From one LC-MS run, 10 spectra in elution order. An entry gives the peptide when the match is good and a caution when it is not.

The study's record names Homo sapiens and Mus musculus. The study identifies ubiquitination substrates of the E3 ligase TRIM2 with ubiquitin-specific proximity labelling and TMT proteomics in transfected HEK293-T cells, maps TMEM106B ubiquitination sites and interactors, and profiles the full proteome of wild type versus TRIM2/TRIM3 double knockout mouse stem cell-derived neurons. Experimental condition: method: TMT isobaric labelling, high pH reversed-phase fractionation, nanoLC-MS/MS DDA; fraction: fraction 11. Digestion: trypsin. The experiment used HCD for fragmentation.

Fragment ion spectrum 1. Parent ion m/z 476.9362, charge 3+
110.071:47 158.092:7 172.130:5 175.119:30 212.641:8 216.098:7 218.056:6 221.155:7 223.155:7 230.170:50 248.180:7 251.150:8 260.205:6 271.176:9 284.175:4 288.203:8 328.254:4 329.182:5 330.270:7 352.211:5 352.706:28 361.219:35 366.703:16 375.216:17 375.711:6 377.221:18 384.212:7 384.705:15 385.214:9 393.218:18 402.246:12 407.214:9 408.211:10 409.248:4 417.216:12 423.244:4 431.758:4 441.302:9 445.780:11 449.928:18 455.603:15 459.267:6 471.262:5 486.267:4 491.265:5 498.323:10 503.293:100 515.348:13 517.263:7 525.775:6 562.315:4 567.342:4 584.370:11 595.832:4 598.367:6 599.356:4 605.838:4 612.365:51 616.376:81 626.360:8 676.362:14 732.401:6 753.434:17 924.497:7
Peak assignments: 110.071 [Imm-H], 158.092 [y(1)-17], 175.119 [y(1)], 216.098 [TN internal], 223.155 [HL-28 internal], 230.170 [whole tag], 251.150 [HL internal], 271.176 [y(2)-17], 288.203 [y(2)], 329.182 [LTN internal], 330.270 [a(1)], 377.221 [y(6)^2+], 385.214 [y(3)-17], 402.246 [y(3)], 407.214 [b(5)^2+], 441.302 [b(2)-64], 455.603 [p-64^3+], 471.262 [p-17^3+], 486.267 [y(4)-17], 498.323 [b(3)-64], 503.293 [y(4)], 562.315 [b(3)], 598.367 [y(5)-18], 612.365 [b(4)-64], 616.376 [y(5)], 676.362 [b(4)], 753.434 [y(6)], 924.497 [y(8)]
Putative peptide: K[TMT6plex]M[Oxidation]GNHLTNLR (confidence 65%); [TMT6plex]-KM[Oxidation]GNHLTNLR (confidence 30%)
The doubt is over which residue is modified.

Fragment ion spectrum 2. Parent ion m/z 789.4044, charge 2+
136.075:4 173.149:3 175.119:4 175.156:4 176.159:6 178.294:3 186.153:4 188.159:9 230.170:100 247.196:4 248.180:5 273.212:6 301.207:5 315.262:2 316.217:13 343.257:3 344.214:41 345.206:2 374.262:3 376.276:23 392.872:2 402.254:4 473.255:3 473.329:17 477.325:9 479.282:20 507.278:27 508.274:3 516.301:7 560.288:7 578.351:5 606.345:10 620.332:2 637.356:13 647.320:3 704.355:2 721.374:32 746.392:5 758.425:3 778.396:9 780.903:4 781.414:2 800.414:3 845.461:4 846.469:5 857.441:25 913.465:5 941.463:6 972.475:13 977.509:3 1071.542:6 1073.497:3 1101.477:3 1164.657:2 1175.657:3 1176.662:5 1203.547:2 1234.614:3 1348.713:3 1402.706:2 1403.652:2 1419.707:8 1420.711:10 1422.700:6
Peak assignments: 136.075 [Imm-Y], 230.170 [whole tag], 316.217 [a(1)], 344.214 [b(1)], 376.276 [y(1)], 477.325 [y(2)], 479.282 [a(2)], 507.278 [b(2)], 578.351 [a(3)], 606.345 [b(3)], 620.332 [y(3)-17], 637.356 [y(3)], 704.355 [b(4)-17], 721.374 [b(4)], 778.396 [b(5)], 780.903 [p-17^2+], 800.414 [y(4)], 857.441 [y(5)], 913.465 [a(6)], 941.463 [b(6)], 972.475 [y(6)], 1071.542 [y(7)], 1234.614 [y(8)]
Putative peptide: [TMT6plex]-NYVN[Deamidated]GYC[Carbamidomethyl]TK[TMT6plex] (confidence 99%)

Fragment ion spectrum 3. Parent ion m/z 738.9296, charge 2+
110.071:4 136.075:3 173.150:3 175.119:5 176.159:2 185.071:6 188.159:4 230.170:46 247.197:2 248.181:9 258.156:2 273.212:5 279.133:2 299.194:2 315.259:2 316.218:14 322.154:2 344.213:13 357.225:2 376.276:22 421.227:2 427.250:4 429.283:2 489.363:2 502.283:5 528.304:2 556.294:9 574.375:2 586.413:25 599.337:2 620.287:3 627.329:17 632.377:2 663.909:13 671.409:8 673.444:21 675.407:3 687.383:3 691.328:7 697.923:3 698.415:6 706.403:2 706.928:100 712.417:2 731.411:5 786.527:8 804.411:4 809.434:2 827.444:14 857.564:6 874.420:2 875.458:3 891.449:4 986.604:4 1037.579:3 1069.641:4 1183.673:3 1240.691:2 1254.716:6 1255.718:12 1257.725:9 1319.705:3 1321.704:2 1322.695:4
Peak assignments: 230.170 [whole tag], 316.218 [a(1)], 344.213 [b(1)], 376.276 [y(1)], 427.250 [b(2)-64], 429.283 [y(6)^2+], 489.363 [y(2)], 556.294 [b(3)-64], 586.413 [y(3)], 620.287 [b(3)], 627.329 [b(4)-64], 673.444 [y(4)], 691.328 [b(4)], 706.928 [p-64^2+], 786.527 [y(5)], 804.411 [b(5)], 827.444 [b(6)-64], 857.564 [y(6)], 874.420 [b(6)-17], 891.449 [b(6)], 986.604 [y(7)], 1037.579 [b(8)-64], 1069.641 [y(8)-64]
Putative peptide: [TMT6plex]-NM[Oxidation]EAISPLK[TMT6plex] (confidence 99%)
Peptide ends: one end was not made by the enzyme

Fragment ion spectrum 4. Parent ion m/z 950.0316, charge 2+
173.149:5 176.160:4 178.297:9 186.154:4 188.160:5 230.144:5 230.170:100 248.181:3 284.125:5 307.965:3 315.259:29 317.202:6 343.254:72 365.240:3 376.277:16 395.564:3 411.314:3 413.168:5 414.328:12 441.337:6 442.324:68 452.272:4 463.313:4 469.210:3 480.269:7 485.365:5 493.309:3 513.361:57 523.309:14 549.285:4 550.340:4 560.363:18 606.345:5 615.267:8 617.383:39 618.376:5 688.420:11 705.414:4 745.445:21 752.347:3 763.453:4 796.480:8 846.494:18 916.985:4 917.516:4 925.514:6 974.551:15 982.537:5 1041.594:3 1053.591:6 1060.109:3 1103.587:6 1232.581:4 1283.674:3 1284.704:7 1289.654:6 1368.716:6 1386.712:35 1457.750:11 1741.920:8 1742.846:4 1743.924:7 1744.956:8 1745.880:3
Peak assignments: 230.170 [whole tag], 284.125 [PGE internal], 315.259 [a(1)], 343.254 [b(1)], 376.277 [y(1)], 413.168 [PGEE internal], 414.328 [a(2)], 442.324 [b(2)], 463.313 [y(2)], 485.365 [a(3)], 513.361 [b(3)], 560.363 [y(3)], 617.383 [y(4)], 688.420 [y(5)], 745.445 [y(6)], 796.480 [b(6)], 846.494 [y(7)], 917.516 [y(8)], 925.514 [b(7)], 974.551 [y(9)], 982.537 [b(8)], 1053.591 [b(9)], 1103.587 [y(10)], 1289.654 [y(12)], 1368.716 [y(13)-18], 1386.712 [y(13)], 1457.750 [y(14)]
Putative peptide: [TMT6plex]-LVAPGEEGATGAGPSK[TMT6plex] (confidence 99%)
Peptide ends: one end was not made by the enzyme

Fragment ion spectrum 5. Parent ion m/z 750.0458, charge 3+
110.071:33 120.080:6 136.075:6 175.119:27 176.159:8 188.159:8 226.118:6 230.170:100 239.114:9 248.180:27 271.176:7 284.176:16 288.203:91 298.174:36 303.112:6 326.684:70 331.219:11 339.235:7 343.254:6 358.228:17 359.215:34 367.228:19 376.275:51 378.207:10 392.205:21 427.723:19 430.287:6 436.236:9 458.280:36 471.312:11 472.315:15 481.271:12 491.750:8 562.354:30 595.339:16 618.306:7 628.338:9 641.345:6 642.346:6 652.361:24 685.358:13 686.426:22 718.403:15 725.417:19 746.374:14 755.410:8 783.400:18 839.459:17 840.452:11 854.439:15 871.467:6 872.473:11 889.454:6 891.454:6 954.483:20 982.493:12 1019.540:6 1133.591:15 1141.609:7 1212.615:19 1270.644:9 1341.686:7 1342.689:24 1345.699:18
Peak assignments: 110.071 [Imm-H], 136.075 [Imm-Y], 226.118 [QP internal], 230.170 [whole tag], 298.174 [b(3)^2+], 326.684 [b(4)^2+], 331.219 [a(1)], 359.215 [b(1)], 376.275 [y(1)], 392.205 [b(5)^2+], 427.723 [b(6)^2+], 430.287 [a(2)], 458.280 [b(2)], 491.750 [b(7)^2+], 562.354 [y(2)], 595.339 [b(3)], 652.361 [b(4)], 725.417 [y(3)], 755.410 [a(5)], 783.400 [b(5)], 839.459 [y(4)], 854.439 [b(6)], 954.483 [y(5)], 982.493 [b(7)]
Putative peptide: [TMT6plex]-EVHGMAQPSQN[Deamidated]NYWK[TMT6plex] (confidence 75%); [TMT6plex]-EVHGMAQPSQNN[Deamidated]YWK[TMT6plex] (confidence 20%)
The doubt is over which residue is modified.

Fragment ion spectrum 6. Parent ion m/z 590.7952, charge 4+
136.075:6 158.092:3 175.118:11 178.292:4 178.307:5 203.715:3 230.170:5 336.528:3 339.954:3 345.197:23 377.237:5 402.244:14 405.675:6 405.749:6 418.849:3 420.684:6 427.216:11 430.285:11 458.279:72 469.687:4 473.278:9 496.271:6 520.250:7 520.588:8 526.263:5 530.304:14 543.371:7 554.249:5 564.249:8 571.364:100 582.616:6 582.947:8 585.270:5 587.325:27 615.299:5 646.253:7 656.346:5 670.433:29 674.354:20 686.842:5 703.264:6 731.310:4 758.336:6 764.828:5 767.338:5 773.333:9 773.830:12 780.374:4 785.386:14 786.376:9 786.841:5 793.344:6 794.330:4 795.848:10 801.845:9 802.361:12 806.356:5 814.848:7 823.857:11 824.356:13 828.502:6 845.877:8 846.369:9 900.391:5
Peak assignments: 136.075 [Imm-Y], 158.092 [y(1)-17], 175.118 [y(1)], 230.170 [whole tag], 345.197 [b(1)], 402.244 [y(4)], 430.285 [a(2)], 458.279 [b(2)], 469.687 [y(10)-17^2+], 473.278 [y(5)], 530.304 [y(6)], 543.371 [a(3)], 571.364 [b(3)], 585.270 [y(12)^2+], 587.325 [y(7)], 656.346 [y(8)-18], 670.433 [b(4)], 674.354 [y(8)], 731.310 [y(14)^2+], 785.386 [y(9)-17], 786.841 [y(16)-17^2+], 828.502 [b(6)], 845.877 [y(17)^2+]
Putative peptide: [TMT6plex]-DLLVTGAYEITDQSGGAGGLR and a calcium ion in place of two protons (+37.947 Da), position not fixed by the fragments (confidence 90%)

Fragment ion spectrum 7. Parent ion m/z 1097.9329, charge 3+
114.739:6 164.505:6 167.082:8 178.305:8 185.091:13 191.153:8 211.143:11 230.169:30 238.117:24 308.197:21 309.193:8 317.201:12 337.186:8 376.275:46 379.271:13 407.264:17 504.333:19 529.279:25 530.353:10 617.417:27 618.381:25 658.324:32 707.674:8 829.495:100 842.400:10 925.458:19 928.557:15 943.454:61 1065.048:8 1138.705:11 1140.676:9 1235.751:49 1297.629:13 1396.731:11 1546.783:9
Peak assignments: 167.082 [PS-18 internal], 185.091 [PS internal], 211.143 [PI internal], 230.169 [whole tag], 308.197 [PPI internal], 317.201 [b(1)], 376.275 [y(1)], 407.264 [PPIV internal], 504.333 [y(2)], 529.279 [b(3)], 617.417 [y(3)], 618.381 [y(9)^2+], 658.324 [b(4)], 829.495 [y(5)], 842.400 [b(6)], 928.557 [y(6)], 943.454 [b(7)], 1138.705 [y(8)], 1235.751 [y(9)]
Putative peptide: [TMT6plex]-SPDEPSTPGTVVSSPSISTPPIVPDIQK[TMT6plex] at M+1 (confidence 99%)

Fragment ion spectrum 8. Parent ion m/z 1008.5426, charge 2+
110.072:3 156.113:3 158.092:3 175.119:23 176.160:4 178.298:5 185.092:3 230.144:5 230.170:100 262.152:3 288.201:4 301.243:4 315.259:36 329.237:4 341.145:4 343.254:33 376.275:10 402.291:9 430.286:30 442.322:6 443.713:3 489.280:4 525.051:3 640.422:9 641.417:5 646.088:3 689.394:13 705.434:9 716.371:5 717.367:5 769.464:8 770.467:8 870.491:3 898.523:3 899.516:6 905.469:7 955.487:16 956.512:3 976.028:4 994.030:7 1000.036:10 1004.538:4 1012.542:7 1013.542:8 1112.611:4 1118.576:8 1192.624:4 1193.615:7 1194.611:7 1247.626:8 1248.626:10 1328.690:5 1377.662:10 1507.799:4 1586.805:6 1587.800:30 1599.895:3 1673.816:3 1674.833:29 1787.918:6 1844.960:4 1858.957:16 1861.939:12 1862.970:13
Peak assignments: 158.092 [y(1)-17], 175.119 [y(1)], 230.170 [whole tag], 288.201 [y(2)], 315.259 [a(1)], 343.254 [b(1)], 402.291 [a(2)], 430.286 [b(2)], 489.280 [y(4)], 640.422 [b(4)], 689.394 [y(6)], 769.464 [b(5)], 905.469 [y(8)], 1000.036 [p-17^2+], 1004.538 [y(9)], 1012.542 [b(7)], 1013.542 [b(7) iso1], 1118.576 [y(10)], 1247.626 [y(11)], 1248.626 [y(11) iso1], 1586.805 [y(14)], 1673.816 [y(15)]
Putative peptide: [TMT6plex]-ISPLEENVSESLNSLR (confidence 99%)
Peptide ends: one end was not made by the enzyme

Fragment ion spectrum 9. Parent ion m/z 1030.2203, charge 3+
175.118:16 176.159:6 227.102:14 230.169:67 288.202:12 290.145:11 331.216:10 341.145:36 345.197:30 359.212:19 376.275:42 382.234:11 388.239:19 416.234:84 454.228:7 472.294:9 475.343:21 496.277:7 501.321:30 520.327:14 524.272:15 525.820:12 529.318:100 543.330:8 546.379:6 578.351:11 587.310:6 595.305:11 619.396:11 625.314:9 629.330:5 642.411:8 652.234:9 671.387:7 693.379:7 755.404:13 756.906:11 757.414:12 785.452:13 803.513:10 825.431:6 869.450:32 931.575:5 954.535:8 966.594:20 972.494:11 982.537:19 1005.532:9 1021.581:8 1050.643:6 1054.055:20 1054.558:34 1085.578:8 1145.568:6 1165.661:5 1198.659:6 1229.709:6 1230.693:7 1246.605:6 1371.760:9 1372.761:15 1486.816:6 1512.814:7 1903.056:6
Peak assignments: 227.102 [PE internal], 230.169 [whole tag], 341.145 [PEN internal], 345.197 [b(1)], 376.275 [y(1)], 388.239 [a(2)], 416.234 [b(2)], 454.228 [IPEN internal], 501.321 [a(3)], 525.820 [y(5)^2+], 529.318 [b(3)], 578.351 [y(3)], 595.305 [PPLTAD internal], 693.379 [y(4)], 755.404 [b(5)], 756.906 [y(9)^2+], 757.414 [y(9)^2+ iso1], 869.450 [b(6)], 982.537 [b(7)], 1005.532 [y(14)^2+], 1050.643 [y(5)], 1054.055 [y(15)^2+], 1054.558 [y(15)^2+ iso1], 1165.661 [y(6)], 1372.761 [b(11)-18], 1512.814 [y(9)]
Putative peptide: [TMT6plex]-DAIPENLPPLTADFAEDK[TMT6plex]DVCK[TMT6plex] (confidence 95%)

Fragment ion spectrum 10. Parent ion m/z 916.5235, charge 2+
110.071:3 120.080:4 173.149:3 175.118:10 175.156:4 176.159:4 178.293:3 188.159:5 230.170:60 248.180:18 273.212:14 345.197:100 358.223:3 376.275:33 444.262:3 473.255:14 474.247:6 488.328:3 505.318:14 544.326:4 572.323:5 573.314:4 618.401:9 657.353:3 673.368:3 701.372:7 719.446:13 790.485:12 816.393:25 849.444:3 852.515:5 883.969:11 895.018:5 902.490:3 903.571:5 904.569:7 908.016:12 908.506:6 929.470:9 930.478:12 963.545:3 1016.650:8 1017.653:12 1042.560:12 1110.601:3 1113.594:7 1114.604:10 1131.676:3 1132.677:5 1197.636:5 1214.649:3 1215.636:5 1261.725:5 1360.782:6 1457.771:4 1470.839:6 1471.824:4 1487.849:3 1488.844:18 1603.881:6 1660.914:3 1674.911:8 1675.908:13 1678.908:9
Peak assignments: 230.170 [whole tag], 345.197 [b(1)], 376.275 [y(1)], 473.255 [b(2)], 505.318 [y(2)], 544.326 [a(3)], 572.323 [b(3)], 618.401 [y(3)], 673.368 [a(4)], 701.372 [b(4)], 719.446 [y(4)], 790.485 [y(5)], 816.393 [b(5)], 903.571 [y(6)], 908.016 [p-17^2+], 929.470 [b(6)], 1016.650 [y(7)], 1042.560 [b(7)], 1113.594 [b(8)], 1131.676 [y(8)], 1214.649 [b(9)], 1487.849 [y(11)]
Putative peptide: [TMT6plex]-N[Deamidated]QVEDLLATLEK[TMT6plex] (confidence 99%)